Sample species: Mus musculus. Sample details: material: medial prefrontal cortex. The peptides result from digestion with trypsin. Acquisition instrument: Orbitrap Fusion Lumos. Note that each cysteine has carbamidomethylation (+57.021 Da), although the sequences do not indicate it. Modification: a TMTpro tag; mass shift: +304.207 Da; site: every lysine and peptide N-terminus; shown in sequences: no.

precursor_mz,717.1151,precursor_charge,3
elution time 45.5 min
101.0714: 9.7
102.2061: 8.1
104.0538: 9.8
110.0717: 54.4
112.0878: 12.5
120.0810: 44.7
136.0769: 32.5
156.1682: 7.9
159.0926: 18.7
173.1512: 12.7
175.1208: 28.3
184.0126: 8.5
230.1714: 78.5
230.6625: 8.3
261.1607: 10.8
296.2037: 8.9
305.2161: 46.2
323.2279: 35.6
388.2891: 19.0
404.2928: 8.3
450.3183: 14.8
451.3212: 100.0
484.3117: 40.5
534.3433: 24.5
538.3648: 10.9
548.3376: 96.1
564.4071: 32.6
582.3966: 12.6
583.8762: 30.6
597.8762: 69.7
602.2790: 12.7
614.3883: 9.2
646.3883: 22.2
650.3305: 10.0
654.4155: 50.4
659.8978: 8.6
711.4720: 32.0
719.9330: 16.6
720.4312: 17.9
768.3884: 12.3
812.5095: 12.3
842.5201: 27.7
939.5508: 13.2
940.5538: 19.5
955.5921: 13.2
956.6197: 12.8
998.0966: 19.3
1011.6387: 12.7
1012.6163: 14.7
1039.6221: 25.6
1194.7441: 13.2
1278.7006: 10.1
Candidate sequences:
1) KTEQVIMFLK - 99%
Modified residues: only the fixed ones | Calculated monoisotopic mass: 2148.3162 Da | Matched intensity: 49% | Species: Mus musculus | Precursor neutral mass: 2148.323 Da
Identified fragments:
mz,ion
101.07,imm Q
104.05,imm M
120.08,imm F
261.16,internal FL
305.22,cleaved tag
451.32,y(1)
484.31,b(3)(2+)
548.34,b(4)(2+)
564.41,y(2)
597.88,b(5)(2+)
654.42,b(6)(2+)
711.47,y(3)
719.93,b(7)(2+)
720.43,b(7)(2+) iso1
842.52,y(4)
955.59,y(5)
1194.74,b(5)